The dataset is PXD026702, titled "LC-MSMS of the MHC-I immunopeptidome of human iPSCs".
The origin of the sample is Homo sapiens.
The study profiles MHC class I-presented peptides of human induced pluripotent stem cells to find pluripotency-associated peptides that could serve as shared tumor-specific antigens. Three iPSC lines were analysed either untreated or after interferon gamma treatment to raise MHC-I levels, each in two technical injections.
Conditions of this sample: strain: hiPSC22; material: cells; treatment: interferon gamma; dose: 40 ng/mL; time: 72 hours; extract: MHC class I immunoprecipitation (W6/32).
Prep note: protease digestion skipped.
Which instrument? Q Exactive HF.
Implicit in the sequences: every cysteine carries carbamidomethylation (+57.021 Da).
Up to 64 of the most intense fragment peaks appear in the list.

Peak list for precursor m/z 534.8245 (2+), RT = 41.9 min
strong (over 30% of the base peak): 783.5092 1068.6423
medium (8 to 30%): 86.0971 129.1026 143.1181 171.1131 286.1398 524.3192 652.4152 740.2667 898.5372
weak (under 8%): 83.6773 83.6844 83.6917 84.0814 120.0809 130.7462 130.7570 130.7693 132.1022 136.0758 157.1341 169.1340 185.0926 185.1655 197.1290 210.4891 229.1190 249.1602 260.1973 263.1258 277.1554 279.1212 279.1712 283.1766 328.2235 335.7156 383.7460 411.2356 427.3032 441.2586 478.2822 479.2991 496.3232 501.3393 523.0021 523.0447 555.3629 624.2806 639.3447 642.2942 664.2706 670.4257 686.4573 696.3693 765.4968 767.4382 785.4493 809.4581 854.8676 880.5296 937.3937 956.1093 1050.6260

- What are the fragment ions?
  y1 +L 132.1022
y2 +K 260.1973
y4 +QI 501.3393
y6 +GK 686.4573
y7 +P 783.5092
y8 +D 898.5372
b2 +GL 171.1131
b3 +D 286.1398
b7 696.3693
b8 +I 809.4581
y7-17(2+) 383.7460
y8-18 880.5296
y8-17(2+) 441.2586
a2 143.1181
p 1068.6423
internal LD 229.1190
internal PGK 283.1766
internal PGKQ 411.2356
internal PGKQI 524.3192
internal PGKQIK 652.4152
imm(K-17) 84.0814
imm(L/I) 86.0971

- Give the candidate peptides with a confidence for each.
  GLDPGKQIKL (near certain)

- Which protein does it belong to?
  DNA mismatch repair protein Msh2 (MSH2, P43246), residues 504 to 513.

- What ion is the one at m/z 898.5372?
  The ion at m/z 898.5372 is y8, corresponding to the last 8 residues (DPGKQIKL), charge 1+.

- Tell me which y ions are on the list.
  y1, y2, y4, y6, y7 and y8.

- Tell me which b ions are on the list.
  b2, b3, b7 and b8.